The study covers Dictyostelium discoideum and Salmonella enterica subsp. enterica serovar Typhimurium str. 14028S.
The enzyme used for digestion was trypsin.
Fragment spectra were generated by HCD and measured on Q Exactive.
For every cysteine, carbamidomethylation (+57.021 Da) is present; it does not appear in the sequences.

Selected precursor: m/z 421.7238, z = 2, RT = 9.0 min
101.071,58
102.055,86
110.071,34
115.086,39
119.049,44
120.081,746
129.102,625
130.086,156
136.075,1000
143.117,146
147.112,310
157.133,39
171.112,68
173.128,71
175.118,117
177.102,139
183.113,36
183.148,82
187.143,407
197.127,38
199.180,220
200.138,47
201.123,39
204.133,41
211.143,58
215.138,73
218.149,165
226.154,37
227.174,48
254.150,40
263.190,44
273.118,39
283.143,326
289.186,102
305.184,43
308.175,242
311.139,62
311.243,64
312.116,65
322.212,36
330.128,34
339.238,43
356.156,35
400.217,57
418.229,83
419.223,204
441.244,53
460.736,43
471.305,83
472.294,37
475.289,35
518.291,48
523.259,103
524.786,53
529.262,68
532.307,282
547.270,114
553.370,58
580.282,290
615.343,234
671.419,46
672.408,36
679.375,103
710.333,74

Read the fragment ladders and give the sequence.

The precursor m/z of 421.7238 at charge 2+ translates to a neutral mass of 841.433 Da.

The y ions, taken from the C-terminus, build up from water plus a proton (19.018):
y1 147.112: +128.094 = K
y2 218.149: +71.037 = A
y3 305.184: +87.035 = S
y? 419.223: +114.039 = tentatively N, or G + G
y? 532.307: +113.084 = L/I
y? 679.375: +147.068 = F
The last y ion falls 163.07 short of MH+, which corresponds to Y

From these steps alone: YFL(114.039 Da)SAK. L = Leu or Ile.

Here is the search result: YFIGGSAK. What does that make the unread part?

GG accounts for the 114.039 gap (calc. 114.043).
Calculated mass 841.433 Da; observed 841.433 Da.

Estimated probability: 99%
Fragment assignments:
120.081  imm(F)
129.102  y_1-18
130.086  y_1-17
136.075  imm(Y)
143.117  internal-IG-28
147.112  y_1
171.112  internal-IG
200.138  y_2-18
201.123  y_2-17
218.149  y_2
273.118  internal-GGSA
283.143  a_2
305.184  y_3
311.139  b_2
419.223  y_5
532.307  y_6
679.375  y_7